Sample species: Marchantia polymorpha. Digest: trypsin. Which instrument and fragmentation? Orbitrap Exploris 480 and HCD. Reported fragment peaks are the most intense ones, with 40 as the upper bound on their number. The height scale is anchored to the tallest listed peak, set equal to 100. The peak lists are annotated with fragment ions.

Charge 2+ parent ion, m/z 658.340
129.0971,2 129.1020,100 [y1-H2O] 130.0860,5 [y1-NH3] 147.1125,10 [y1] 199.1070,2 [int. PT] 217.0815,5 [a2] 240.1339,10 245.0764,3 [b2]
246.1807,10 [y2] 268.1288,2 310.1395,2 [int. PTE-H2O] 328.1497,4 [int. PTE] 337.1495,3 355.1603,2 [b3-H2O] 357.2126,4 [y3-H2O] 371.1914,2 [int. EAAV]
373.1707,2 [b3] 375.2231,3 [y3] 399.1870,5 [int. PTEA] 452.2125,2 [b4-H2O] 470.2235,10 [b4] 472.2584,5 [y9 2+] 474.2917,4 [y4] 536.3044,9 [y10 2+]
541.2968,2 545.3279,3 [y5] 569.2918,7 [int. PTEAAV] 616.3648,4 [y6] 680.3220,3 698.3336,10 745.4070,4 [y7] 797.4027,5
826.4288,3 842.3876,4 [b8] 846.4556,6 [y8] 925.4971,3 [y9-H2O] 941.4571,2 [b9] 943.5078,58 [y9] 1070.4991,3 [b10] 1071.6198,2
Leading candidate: DEKPTEAAVEVK, confident
Monoisotopic mass: 1314.6667 Da | Matched intensity: 88% | Cleavages seen: 10 of 11 | Neutral mass: 1314.665 Da